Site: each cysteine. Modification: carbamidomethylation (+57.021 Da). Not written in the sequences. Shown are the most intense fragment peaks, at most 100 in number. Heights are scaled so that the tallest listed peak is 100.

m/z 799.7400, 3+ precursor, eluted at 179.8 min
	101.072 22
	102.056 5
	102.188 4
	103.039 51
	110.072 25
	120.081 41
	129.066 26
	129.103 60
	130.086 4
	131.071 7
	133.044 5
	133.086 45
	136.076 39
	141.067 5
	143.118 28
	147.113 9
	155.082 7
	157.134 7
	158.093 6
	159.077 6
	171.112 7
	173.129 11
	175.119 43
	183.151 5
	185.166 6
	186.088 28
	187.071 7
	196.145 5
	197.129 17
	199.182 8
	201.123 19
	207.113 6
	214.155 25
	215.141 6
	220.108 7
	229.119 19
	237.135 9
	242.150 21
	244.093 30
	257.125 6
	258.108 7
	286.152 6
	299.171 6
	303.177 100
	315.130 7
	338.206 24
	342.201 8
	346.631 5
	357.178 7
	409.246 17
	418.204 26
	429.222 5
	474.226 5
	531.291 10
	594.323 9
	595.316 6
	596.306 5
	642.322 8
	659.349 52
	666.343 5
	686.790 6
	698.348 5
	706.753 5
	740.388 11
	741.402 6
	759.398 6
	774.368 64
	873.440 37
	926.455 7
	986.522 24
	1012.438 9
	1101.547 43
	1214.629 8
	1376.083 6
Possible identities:
1. QILAADAGADAGQLDLVDQIDQR isolated at M+1: 90%
Mods: none | Elemental formula: C100H166N30O38 | Calculated monoisotopic mass: 2395.1979 Da | Explained intensity: 60% | Bond coverage: 13 of 22 | Protein match: Zinc finger and BTB domain-containing protein 7A (ZBTB7A, O95365) | Location: 130-152 | Protein's organism: Homo sapiens | Measured neutral mass: 2396.198 Da (M+1 peak) | Order not shown by the fragments: Q1-I2, L3-G8, A9-D10, A11-Q13
Fragment assignments:
a1	101.072
internal-AG	129.066
y1-17	158.093
internal-AD-28	159.077
y1	175.119
internal-GQ	186.088
internal-AD	187.071
internal-LD-28	201.123
a2	214.155
internal-LD	229.119
b2	242.150
internal-DQ	244.093
internal-AGQ	257.125
internal-AAD	258.108
y2-17	286.152
internal-GQL	299.171
y2	303.177
internal-ADAG	315.130
b3-17	338.206
internal-LDL	342.201
internal-QLD	357.178
b4-17	409.246
y3	418.204
y4	531.291
b6-18	594.323
b6-17	595.316
y5-17	642.322
y5	659.349
b7-17	666.343
b8	740.388
y6	774.368
y7	873.440
b10	926.455
y8	986.522
y9	1101.547
y10	1214.629

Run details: Sample from Homo sapiens. The sample: material: peripheral blood mononuclear cells; treatment: untreated control; extract: nuclear proteins; method: Q Exactive LC-MS/MS. Peptides were generated by digestion with trypsin. Dissociation method: HCD.